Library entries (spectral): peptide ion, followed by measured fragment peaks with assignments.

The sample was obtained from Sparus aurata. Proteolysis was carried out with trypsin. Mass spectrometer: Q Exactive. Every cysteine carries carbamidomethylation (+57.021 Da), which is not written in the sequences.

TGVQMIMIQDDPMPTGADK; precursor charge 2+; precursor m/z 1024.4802
144.332, int 219
147.112, int 153 (y1)
169.096, int 133
174.159, int 146
175.118, int 93
176.449, int 84
196.454, int 252
204.543, int 82
226.117, int 95
258.144, int 235 (b3)
260.105, int 96 (internal QM)
262.138, int 82 (y2)
281.116, int 85
282.894, int 201
301.142, int 81
306.745, int 80
373.188, int 156 (internal QMI)
386.200, int 163 (b4)
390.196, int 178 (y4)
392.475, int 90
424.218, int 115
442.025, int 262
442.193, int 125 (internal PTGAD)
499.230, int 129 (b5-18)
517.242, int 363 (b5)
533.079, int 100
584.769, int 103
588.295, int 832 (y6)
612.150, int 90
612.313, int 95 (b6-18)
614.305, int 97
630.324, int 213 (b6)
668.339, int 106
700.287, int 122
756.352, int 120
783.749, int 136
785.827, int 208
816.386, int 1000 (y8)
931.416, int 126 (y9)
1046.434, int 125 (y10)
1127.530, int 107
1157.478, int 256 (y11-17)
1174.497, int 118 (y11)
1175.505, int 168 (y11 M+1)
1196.563, int 132
1283.070, int 110
1287.587, int 480 (y12)
1288.611, int 104
1396.678, int 122
1418.619, int 543 (y13)
1532.704, int 101
1768.121, int 238
1938.461, int 127
2038.496, int 112
ID confidence: 0.99